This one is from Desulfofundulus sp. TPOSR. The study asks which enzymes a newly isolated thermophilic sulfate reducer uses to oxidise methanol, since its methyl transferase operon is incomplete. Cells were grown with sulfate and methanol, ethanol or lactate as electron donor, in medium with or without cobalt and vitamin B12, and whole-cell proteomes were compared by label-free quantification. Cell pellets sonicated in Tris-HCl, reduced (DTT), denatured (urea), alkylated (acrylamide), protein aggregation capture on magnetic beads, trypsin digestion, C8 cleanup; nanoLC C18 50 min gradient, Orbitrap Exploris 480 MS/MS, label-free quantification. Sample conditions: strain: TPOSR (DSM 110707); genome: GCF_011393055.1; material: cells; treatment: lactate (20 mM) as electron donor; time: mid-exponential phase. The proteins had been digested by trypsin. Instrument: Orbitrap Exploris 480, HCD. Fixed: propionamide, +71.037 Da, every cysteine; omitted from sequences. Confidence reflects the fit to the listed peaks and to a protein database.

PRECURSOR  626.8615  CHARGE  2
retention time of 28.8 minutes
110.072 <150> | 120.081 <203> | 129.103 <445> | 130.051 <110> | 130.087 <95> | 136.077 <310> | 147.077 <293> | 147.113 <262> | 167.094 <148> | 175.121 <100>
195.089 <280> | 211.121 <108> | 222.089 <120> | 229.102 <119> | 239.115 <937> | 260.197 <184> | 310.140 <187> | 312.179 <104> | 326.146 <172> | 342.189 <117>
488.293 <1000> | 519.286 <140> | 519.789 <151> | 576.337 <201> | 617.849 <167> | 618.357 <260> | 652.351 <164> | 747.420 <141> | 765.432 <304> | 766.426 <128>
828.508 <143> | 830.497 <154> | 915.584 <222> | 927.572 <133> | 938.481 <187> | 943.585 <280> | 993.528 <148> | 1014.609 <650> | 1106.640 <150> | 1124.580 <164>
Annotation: {"147.113": "y1 +K", "260.197": "y2 +I", "488.293": "y4 +PM", "828.508": "y7 +NLL", "927.572": "y8 +V", "1014.609": "y9 +S", "576.337": "y10(2+) +H", "239.115": "b2 +TH", "326.146": "b3 +S", "652.351": "b6 +VNL", "765.432": "b7 +L", "993.528": "b9 +PM", "129.103": "y1-18", "130.087": "y1-17", "747.420": "b7-18", "211.121": "a2", "617.849": "parent-18(2+)", "618.357": "parent-17(2+)", "229.102": "int. PM", "342.189": "int. LPM", "110.072": "Imm-H"}
Candidate: THSVNLLPMIK 99%
Mods: none | Calculated monoisotopic mass: 1251.7009 Da | Error: +6.0 ppm | Share of listed intensity explained: 63% | Bond coverage: 8 of 10 | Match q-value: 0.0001 | Measured neutral mass: 1251.708 Da